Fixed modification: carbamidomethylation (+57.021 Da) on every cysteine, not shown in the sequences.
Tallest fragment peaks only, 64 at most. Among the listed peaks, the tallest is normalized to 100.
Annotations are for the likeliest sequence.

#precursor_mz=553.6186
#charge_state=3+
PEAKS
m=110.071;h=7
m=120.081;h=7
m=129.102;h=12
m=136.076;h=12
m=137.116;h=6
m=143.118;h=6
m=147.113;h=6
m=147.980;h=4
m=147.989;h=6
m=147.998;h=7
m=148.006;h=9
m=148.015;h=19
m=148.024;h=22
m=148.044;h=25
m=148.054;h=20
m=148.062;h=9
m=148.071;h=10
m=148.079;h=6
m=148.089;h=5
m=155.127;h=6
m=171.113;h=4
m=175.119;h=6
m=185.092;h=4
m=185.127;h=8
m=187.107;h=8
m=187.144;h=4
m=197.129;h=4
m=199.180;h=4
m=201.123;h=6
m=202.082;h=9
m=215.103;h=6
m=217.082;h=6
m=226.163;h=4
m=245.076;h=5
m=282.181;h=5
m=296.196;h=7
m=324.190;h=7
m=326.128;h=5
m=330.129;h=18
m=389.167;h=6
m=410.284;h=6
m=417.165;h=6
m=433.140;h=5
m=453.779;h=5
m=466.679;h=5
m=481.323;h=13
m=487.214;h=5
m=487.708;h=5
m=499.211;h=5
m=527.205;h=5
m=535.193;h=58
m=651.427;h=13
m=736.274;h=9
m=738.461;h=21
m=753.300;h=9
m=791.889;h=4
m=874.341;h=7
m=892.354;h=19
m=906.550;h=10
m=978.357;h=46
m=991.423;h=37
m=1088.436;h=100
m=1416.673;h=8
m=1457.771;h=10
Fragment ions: imm(H) 110.07, y1-H2O 137.12, y1 155.13, b2 202.08, y2 226.16, y4 410.28, b8-NH3^2 417.17, y10^2 453.78, y5 481.32, a5 499.21, b5 527.21, y7 651.43, b7-NH3 736.27, y8 738.46, b7 753.30, y10 906.55, y15 1457.77
Rank 1: SNMGHPEPASGLAALAK[Label:13C(6)15N(2)], probability 0.99
PTMs: a heavy SILAC label on K17
Chemical formula: C64[13C]6H115N19[15N]2O23S
Monoisotopic mass: 1657.8337 Da
Matched intensity: 19%
Bond coverage: 9 of 16
Taxon: Homo sapiens
Neutral mass: 1657.834 Da

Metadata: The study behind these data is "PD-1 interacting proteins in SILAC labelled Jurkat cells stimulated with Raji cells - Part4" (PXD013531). Sampled organism(s): Homo sapiens. Conditions of this sample: strain: Jurkat T cells with heavy-labelled Raji B cells; material: PD-1-OST affinity-purified complexes from cell lysate; extract: Strep-Tactin affinity purification. Digested with trypsin. Note that the instrument was Orbitrap Fusion Lumos. Multiply charged fragments may be listed at their singly charged m/z, since the data were charge-deconvoluted.